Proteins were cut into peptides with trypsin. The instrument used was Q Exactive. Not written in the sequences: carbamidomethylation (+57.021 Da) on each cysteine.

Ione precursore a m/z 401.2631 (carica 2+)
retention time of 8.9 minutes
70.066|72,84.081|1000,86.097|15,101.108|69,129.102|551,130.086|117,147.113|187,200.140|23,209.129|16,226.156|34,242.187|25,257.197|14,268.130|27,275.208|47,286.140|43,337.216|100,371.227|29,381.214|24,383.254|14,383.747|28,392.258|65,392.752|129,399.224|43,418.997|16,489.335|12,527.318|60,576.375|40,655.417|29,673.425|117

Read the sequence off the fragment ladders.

The precursor sits at m/z 401.2631 with charge 2+, so the neutral mass is 800.512 Da.

Here is the y series, read from the C-terminus and starting from water plus a proton (19.018):
y1 147.113: +128.095 = K
y2 275.208: +128.095 = K
y4 489.335: +214.127 = perhaps L/I + T (order unknown)
y5 576.375: +87.040 = S
y6 673.425: +97.050 = P
Last y ion to whole peptide (MH+): 128.09 = K

Beginning at a proton (1.007), read the b ions from the N-terminus:
b2 226.156: +225.149 = perhaps K + P (order unknown)
b(n) 527.318: +301.162 = a gap (residues unknown)
b(n) 655.417: +128.099 = K
Whole peptide (MH+, less water) minus the last b ion: 128.09 = K

These singly charged ions give only part of the sequence: KPS[214.127 Da]KK.

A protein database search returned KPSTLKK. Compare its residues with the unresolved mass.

214.127: TL, 214.132 by calculation
Calculated mass 800.512 Da; observed 800.512 Da.

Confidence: 0.99
Peak assignments: immonium P (70.066) | immonium K-NH3 (84.081) | immonium L/I (86.097) | a1 (101.108) | y1-H2O (129.102) | y1-NH3 (130.086) | y1 (147.113) | b2-NH3 (209.129) | b2 (226.156) | y2-H2O (257.197) | internal PST-H2O (268.130) | y2 (275.208) | internal PST (286.140) | y6^2 (337.216) | parent-H2O^2 (392.258) | parent-NH3^2 (392.752) | internal PSTL (399.224) | y4 (489.335) | b5 (527.318) | y5 (576.375) | b6 (655.417) | y6 (673.425)